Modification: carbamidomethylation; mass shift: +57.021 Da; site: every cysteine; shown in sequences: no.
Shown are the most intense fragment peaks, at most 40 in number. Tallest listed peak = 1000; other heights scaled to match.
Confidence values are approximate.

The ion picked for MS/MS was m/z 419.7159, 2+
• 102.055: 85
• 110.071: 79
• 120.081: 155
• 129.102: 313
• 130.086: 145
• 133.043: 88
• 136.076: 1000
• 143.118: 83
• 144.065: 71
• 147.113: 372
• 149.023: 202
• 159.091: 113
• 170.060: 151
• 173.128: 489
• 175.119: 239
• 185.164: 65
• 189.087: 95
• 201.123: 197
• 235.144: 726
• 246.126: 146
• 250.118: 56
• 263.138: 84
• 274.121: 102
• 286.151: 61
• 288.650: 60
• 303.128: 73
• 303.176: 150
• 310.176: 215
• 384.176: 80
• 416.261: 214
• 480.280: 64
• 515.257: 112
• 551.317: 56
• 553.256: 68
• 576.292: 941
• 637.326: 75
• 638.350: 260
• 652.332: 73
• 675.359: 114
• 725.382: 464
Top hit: YVCIAGR - 99%
Modified residues: only the fixed ones
Monoisotopic mass: 837.4167 Da
Precursor mass error: +0.6 ppm
Cleavages seen: 5 of 6
Protein: GPI inositol-deacylase (AXG93_1478s1020, A0A176VKY3)
Protein positions: 276-282
Order not fixed by the main ion series: A5-G6
Fragment annotation:
imm. C(cam) 133.043
imm. Y 136.076
y1+ 175.119
a2+ 235.144
internal-CI-CO 246.126
b2+ 263.138
internal-CI 274.121
y3-NH3+ 286.151
y5++ 288.650
y3+ 303.176
y4+ 416.261
y5+ 576.292
y6+ 675.359

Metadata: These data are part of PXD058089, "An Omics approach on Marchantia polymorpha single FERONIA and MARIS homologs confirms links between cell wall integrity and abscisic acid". Organism(s): Marchantia polymorpha. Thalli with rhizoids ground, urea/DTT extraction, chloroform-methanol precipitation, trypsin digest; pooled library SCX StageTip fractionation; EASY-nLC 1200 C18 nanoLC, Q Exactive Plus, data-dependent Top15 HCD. Recorded for this sample: run type: fraction series; material: thallus with rhizoids; pooled conditions: Tak-1, Tak-2, Mpfer-1, Mpmri-1; extract: strong cation exchange fractionation; fraction: SCX fraction 6. Proteins were proteolysed with trypsin. Instrument used: Q Exactive Plus. Fragmentation used: HCD.